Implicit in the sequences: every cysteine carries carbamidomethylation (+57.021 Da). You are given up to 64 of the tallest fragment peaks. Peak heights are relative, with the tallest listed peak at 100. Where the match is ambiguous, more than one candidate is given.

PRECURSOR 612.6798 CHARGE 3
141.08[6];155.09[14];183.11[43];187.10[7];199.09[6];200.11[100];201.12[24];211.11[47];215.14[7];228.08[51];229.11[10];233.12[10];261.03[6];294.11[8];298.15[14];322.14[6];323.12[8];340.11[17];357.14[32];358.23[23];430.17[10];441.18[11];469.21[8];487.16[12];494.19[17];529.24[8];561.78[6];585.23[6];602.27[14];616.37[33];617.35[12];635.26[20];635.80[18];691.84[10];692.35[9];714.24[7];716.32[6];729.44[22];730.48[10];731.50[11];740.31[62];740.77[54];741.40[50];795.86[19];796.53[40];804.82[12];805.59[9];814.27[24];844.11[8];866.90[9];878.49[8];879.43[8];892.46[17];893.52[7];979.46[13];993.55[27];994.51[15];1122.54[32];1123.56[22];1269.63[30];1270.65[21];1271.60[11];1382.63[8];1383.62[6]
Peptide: NLEPLFETYLSVLR[+14.0157]K (prob. 85%); alternatively another sequence or form (prob. 15%)
PTMs: methylation on R14 | Mass error: -0.9 ppm | Matched intensity: 59% | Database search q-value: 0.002 | Source protein: Keratin, type II cytoskeletal 4 (KRT4, P19013) | Protein positions: 183-197 | Species: Homo sapiens | Order not fixed by the main ion series: N1-L2, L13-K15
Fragment assignments:
200.11	a2
211.11	b2-NH3
228.08	b2
298.15	y7^3
340.11	b3-NH3
357.14	b3
430.17	y3
494.19	y12^3
529.24	y4
561.78	y9^2
616.37	y5
617.35	y5 iso1
635.26	y10^2
691.84	y11^2
714.24	b6
729.44	y6
730.48	y6 iso1
731.50	y12-H2O^2
740.31	y12^2
795.86	y13-H2O^2
804.82	y13^2
892.46	y7
893.52	y7 iso1
993.55	y8
994.51	y8 iso1
1122.54	y9
1123.56	y9 iso1
1269.63	y10
1270.65	y10 iso1
1382.63	y11
1383.62	y11 iso1

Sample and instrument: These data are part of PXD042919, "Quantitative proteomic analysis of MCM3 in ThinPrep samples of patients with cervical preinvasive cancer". The sample originates from Homo sapiens. Protein digestion was performed with trypsin. Low-resolution MS/MS; allow 0.5 m/z on fragment masses.